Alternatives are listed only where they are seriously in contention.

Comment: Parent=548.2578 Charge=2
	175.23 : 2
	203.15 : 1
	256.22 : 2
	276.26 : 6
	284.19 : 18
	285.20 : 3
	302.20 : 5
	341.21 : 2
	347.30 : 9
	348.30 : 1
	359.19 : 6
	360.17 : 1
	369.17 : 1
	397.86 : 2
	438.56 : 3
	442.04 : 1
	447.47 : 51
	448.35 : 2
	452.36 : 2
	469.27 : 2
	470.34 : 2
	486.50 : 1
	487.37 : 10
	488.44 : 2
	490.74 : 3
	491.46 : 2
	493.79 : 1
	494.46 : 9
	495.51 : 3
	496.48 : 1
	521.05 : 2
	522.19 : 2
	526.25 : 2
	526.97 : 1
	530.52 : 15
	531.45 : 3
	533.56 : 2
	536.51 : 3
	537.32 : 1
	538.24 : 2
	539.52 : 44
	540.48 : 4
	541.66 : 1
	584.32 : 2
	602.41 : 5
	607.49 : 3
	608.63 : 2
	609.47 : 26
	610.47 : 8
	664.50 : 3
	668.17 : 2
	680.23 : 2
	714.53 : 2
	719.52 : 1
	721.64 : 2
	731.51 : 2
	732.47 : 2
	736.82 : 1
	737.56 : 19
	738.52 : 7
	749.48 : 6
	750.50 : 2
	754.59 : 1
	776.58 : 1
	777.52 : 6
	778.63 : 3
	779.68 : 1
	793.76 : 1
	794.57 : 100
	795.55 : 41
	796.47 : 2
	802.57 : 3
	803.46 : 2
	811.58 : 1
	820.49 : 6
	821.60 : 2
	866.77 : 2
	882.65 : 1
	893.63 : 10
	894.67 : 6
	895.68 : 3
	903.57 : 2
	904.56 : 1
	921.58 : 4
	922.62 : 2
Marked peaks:
y2 +TR	276.26
y3 +A	347.30
y4 +F	494.46
y5 +D	609.47
y6 +Q	737.56
y7 +G	794.57
y7++	397.86
y8 +V	893.63
y8++	447.47
b3 +DSV	302.20
b4 +G	359.19
b5 +Q	487.37
b6 +D	602.41
b7 +F	749.48
b8 +A	820.49
b9 +T	921.58
y7-NH3	777.52
b3-H2O	284.19
b4-H2O	341.21
b5-H2O	469.27
b7-H2O	731.51
b8-H2O	802.57
b9-H2O	903.57
p-H2O++	539.52
b4 isotope	360.17
b5 isotope	488.44
y4 isotope	495.51
y5 isotope	610.47
y6 isotope	738.52
b7 isotope	750.50
y7-NH3 isotope	778.63
y7 isotope	795.55
b8 isotope	821.60
y8 isotope	894.67
b9 isotope	922.62
Sequence: DSVGQDFATR
Conf.: confident, 99%
Mods: none | Molecular formula: C45H70N14O18 | Error: +1.6 ppm | Explained intensity: 81% | Backbone bonds with an ion: 8 of 9 | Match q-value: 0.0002 | Neutral mass: 1094.501 Da | Order not shown by the fragments: D1-S2

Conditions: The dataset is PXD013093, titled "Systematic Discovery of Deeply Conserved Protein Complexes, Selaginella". Biological source: Selaginella moellendorffii. Conditions of this sample: run type: fraction series; material: green tissue; extract: native protein extract, size exclusion chromatography; fraction: SEC fraction 12. For digestion, trypsin was used. Note that the instrument was Orbitrap Fusion Lumos. Fragment tolerance: 0.5 m/z.